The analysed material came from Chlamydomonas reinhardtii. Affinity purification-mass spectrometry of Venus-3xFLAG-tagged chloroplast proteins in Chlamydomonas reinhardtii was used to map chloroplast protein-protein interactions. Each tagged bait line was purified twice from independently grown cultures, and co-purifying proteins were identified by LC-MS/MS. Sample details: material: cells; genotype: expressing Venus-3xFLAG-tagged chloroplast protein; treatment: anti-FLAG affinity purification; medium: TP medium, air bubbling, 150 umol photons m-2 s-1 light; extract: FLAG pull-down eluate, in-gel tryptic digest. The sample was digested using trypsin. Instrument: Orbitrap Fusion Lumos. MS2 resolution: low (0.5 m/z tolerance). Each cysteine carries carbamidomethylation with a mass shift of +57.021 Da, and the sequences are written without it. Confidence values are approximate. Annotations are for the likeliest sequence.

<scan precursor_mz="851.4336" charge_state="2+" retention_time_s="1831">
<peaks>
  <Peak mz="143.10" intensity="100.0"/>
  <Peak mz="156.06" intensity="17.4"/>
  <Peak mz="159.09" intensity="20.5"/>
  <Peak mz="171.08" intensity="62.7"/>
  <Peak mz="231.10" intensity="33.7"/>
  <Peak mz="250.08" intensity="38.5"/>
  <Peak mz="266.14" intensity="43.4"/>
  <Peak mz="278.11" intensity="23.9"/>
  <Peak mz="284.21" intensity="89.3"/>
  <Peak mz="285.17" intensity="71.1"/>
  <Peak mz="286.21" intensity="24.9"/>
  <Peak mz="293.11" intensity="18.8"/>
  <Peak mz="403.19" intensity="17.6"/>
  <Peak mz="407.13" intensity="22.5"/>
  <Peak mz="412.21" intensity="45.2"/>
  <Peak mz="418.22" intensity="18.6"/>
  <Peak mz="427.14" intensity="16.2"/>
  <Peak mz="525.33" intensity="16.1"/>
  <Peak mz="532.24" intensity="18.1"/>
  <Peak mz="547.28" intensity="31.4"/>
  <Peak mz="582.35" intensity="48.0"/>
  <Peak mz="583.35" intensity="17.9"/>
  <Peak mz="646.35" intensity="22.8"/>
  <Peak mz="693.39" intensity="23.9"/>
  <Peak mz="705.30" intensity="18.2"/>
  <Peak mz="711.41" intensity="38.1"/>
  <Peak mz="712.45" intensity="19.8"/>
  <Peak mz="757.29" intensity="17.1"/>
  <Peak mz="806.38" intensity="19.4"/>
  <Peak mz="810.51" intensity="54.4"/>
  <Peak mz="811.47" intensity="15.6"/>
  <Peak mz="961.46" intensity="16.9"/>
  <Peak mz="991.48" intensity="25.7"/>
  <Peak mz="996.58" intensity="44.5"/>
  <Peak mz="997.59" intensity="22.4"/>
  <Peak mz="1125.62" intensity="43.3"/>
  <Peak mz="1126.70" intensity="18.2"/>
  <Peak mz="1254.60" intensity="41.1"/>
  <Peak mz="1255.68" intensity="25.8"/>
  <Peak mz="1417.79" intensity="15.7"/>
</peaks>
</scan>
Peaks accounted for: 143.10: a2, 159.09: imm W, 171.08: b2, 266.14: y2-H2O, 284.21: y2, 412.21: y3, 525.33: y4, 582.35: y5, 583.35: y5 isotope, 693.39: y6-H2O, 711.41: y6, 712.45: y6 isotope, 810.51: y7, 811.47: y7 isotope, 991.48: b8, 996.58: y8, 997.59: y8 isotope, 1125.62: y9, 1126.70: y9 isotope, 1254.60: y10, 1255.68: y10 isotope, 1417.79: y11
Ranked matches:
- GLNYEEWVEGLKHK | 99%
Modified residues: none; Calculated monoisotopic mass: 1700.8522 Da; Mass error: +0.3 ppm; Explained intensity: 65%; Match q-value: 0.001; Observed mass: 1700.853 Da